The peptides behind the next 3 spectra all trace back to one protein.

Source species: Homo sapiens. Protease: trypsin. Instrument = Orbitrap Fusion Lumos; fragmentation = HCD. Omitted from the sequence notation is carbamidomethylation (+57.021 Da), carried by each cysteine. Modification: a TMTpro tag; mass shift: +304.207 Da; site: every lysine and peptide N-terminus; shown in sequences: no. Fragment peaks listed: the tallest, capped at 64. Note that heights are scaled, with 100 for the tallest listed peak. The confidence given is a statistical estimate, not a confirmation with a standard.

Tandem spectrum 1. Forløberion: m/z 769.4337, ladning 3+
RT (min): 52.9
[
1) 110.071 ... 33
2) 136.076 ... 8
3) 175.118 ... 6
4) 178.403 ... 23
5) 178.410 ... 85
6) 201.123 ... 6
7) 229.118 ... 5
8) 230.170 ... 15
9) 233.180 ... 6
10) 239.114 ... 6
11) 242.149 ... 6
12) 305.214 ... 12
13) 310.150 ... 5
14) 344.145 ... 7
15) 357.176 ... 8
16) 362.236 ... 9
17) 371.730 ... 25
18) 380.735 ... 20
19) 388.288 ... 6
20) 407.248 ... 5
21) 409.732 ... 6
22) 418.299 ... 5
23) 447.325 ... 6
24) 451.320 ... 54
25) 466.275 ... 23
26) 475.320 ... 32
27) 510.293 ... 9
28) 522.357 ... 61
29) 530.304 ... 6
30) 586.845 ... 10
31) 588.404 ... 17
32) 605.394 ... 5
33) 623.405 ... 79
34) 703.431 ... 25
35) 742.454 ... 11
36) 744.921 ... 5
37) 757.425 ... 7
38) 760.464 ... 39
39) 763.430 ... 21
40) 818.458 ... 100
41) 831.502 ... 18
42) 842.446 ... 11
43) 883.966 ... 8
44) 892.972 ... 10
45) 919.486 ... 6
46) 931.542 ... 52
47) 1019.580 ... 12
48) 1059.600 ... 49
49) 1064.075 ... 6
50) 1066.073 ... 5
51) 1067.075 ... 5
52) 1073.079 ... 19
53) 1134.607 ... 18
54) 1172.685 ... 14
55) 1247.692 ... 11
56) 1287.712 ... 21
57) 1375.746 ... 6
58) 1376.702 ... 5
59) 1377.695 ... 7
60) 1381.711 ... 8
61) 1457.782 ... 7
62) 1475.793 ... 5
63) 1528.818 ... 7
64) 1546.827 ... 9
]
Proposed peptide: GILDDLQLDSTAHTAK
Probability: 99%
Not ruled out: none
Fragment annotation:
- 110.071: immonium H
- 201.123: int(LD-CO)
- 229.118: int(LD)
- 239.114: int(HT)
- 242.149: int(LQ)
- 305.214: cleaved tag
- 310.150: int(TAH)
- 344.145: int(LDD)
- 357.176: int(DLQ)
- 362.236: b1
- 371.730: y4-H2O++
- 380.735: y4++
- 407.248: y5-H2O++
- 447.325: a2
- 451.320: y1
- 475.320: b2
- 510.293: y7++
- 522.357: y2
- 588.404: b3
- 605.394: y3-H2O
- 623.405: y3
- 703.431: b4
- 742.454: y4-H2O
- 744.921: y11++
- 760.464: y4
- 763.430: precursor-H2O+++
- 818.458: b5
- 831.502: y5
- 842.446: b13++
- 883.966: b14-H2O++
- 892.972: b14++
- 919.486: b15-H2O++
- 931.542: b6
- 1019.580: y7
- 1059.600: b7
- 1134.607: y8
- 1172.685: b8
- 1247.692: y9
- 1287.712: b9
- 1375.746: y10
- 1457.782: b11-H2O
- 1475.793: b11
- 1528.818: b12-H2O
- 1546.827: b12

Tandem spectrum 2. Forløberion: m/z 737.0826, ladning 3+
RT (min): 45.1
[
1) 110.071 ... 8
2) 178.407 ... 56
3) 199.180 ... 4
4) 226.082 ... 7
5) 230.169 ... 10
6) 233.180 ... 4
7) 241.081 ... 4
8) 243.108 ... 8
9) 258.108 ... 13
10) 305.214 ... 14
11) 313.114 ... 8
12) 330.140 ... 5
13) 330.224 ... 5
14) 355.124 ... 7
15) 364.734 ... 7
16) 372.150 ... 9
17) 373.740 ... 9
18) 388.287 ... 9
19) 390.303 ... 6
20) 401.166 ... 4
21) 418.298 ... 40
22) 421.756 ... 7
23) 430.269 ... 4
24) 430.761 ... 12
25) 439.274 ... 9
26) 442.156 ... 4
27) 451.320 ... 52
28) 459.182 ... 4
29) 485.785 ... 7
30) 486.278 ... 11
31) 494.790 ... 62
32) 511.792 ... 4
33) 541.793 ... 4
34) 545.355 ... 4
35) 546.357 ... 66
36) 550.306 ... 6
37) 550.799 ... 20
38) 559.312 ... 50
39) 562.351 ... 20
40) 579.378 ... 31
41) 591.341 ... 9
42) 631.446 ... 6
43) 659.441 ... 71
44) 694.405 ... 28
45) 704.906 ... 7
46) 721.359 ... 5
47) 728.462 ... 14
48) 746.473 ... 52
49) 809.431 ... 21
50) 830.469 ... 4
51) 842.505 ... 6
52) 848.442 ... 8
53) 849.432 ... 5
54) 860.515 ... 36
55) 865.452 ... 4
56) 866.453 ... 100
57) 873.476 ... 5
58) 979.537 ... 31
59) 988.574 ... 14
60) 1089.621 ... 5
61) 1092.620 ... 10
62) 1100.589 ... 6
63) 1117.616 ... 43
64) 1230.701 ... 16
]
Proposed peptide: IQLSNQELLGDDQK
Probability: 99%
Not ruled out: none
Fragment annotation:
- 243.108: int(NQ)
- 258.108: int(QE)
- 305.214: cleaved tag
- 330.140: int(SNQ)
- 372.150: int(NQE)
- 390.303: a1
- 401.166: int(LGDD)
- 418.298: b1
- 451.320: y1
- 459.182: int(SNQE)
- 546.357: b2
- 562.351: y2-NH3
- 579.378: y2
- 631.446: a3
- 659.441: b3
- 694.405: y3
- 728.462: b4-H2O
- 746.473: b4
- 809.431: y4
- 842.505: b5-H2O
- 848.442: y5-H2O
- 849.432: y5-NH3
- 860.515: b5
- 866.453: y5
- 979.537: y6
- 988.574: b6
- 1089.621: a7
- 1092.620: y7
- 1100.589: b7-NH3
- 1117.616: b7
- 1230.701: b8

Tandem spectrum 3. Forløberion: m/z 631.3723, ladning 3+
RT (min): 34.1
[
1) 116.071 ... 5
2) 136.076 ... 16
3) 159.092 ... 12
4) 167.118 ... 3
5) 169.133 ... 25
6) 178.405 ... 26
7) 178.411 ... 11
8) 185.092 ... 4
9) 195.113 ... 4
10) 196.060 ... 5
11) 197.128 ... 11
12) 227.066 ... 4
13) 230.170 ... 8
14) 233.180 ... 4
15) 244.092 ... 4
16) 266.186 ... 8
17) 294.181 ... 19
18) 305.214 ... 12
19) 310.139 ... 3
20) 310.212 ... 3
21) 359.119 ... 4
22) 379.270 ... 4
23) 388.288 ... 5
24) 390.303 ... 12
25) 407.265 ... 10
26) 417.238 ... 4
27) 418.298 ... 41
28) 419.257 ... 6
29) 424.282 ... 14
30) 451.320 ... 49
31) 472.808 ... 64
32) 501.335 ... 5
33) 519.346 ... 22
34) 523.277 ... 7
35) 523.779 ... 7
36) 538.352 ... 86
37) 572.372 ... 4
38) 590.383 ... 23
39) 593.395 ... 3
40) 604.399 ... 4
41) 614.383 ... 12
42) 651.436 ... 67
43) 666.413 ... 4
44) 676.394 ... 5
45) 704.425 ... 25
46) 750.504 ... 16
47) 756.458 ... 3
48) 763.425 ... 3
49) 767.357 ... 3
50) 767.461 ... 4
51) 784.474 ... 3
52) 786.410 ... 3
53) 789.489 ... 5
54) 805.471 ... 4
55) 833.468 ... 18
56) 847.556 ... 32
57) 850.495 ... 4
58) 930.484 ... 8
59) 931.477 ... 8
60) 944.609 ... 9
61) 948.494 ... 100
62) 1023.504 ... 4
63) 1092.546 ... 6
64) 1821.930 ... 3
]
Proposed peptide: ITANEDPPVISK
Probability: 99%
Not ruled out: none
Fragment annotation:
- 167.118: int(PP-CO)
- 169.133: int(PV-CO)
- 195.113: int(PP)
- 197.128: int(PV)
- 244.092: int(NE)
- 294.181: int(PPV)
- 305.214: cleaved tag
- 310.139: int(DPP)
- 310.212: int(PVI)
- 359.119: int(NED)
- 390.303: a1
- 407.265: int(PPVI)
- 418.298: b1
- 424.282: y5++
- 451.320: y1
- 472.808: y6++
- 501.335: b2-H2O
- 519.346: b2
- 538.352: y2
- 572.372: b3-H2O
- 590.383: b3
- 651.436: y3
- 704.425: b4
- 750.504: y4
- 805.471: a5
- 833.468: b5
- 847.556: y5
- 930.484: b6-H2O
- 931.477: b6-NH3
- 944.609: y6
- 948.494: b6

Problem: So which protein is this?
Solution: Centrosome-associated protein 350 (CEP350, Q5VT06).